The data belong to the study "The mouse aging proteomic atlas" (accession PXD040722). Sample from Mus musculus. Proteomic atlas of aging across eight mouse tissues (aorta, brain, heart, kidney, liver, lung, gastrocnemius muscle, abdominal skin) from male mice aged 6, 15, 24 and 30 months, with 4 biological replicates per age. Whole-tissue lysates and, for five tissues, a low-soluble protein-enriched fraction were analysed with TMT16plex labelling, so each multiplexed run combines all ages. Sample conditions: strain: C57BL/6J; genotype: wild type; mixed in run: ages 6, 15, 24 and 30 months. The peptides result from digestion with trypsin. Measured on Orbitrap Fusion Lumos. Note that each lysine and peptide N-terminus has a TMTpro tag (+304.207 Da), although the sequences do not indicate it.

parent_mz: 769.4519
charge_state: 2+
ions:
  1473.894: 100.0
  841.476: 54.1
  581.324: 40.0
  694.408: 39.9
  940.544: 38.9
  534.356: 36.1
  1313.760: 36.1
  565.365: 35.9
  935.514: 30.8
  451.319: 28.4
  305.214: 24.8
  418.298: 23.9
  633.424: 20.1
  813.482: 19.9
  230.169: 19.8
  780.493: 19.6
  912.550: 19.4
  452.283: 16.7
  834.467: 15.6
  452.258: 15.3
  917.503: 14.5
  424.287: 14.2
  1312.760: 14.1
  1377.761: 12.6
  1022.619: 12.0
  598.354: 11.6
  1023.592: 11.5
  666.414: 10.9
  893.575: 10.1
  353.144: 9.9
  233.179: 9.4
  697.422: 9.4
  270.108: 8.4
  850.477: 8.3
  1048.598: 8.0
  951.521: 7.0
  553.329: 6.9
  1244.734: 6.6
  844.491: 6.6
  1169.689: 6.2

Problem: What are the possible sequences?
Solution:
1) FELFVM(+15.99)K - 99%

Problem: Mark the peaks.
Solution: 305.214 is cleaved tag | 424.287 is a1 | 451.319 is y1 | 452.283 is b1 | 534.356 is y2-CH4SO | 553.329 is a2 | 581.324 is b2 | 598.354 is y2 | 633.424 is y3-CH4SO | 666.414 is a3 | 694.408 is b3 | 697.422 is y3 | 780.493 is y4-CH4SO | 813.482 is a4 | 841.476 is b4 | 844.491 is y4 | 893.575 is y5-CH4SO | 912.550 is a5 | 940.544 is b5 | 1022.619 is y6-CH4SO